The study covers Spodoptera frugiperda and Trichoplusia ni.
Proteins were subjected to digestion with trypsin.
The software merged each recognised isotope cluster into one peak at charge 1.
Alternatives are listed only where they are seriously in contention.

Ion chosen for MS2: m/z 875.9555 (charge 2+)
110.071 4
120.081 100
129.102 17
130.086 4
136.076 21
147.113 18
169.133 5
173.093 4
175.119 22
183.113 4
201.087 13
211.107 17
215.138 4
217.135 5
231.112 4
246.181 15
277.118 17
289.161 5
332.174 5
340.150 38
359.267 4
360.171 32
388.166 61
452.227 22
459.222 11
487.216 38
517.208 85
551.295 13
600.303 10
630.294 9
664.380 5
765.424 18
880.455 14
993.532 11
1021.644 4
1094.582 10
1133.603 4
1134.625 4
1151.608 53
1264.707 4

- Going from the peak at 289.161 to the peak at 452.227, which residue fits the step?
  The observed gap, 163.066, agrees with the residue mass of tyrosine (Y), 163.063.

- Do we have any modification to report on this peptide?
  Yes, list cyclisation to pyroglutamate on the N-terminus.

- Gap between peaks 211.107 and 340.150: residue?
  The residue matching the gap of 129.043 is glutamate (E), residue mass 129.043.

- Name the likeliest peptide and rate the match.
    [Gln->pyro-Glu]-QVEFLGTLDTLVYNR	near certain

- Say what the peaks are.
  {"120.081": "F immonium", "136.076": "Y immonium", "175.119": "y1", "183.113": "a2", "211.107": "b2", "215.138": "int(TL)", "277.118": "int(EF)", "289.161": "y2", "340.150": "b3", "452.227": "y3", "459.222": "a4", "487.216": "b4", "551.295": "y4", "600.303": "b5", "664.380": "y5", "765.424": "y6", "880.455": "y7", "993.532": "y8", "1094.582": "y9", "1133.603": "y10-H2O", "1151.608": "y10", "1264.707": "y11"}

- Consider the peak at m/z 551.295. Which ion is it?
  The peak at m/z 551.295 is assigned to y4, which represents the last 4 residues (VYNR), charge 1+.

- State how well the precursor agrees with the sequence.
  The theoretical m/z is 875.9542, which gives an error of +1.5 ppm.

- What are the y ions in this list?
  y1, y2, y3, y4, y5, y6, y7, y8, y9, y10 and y11.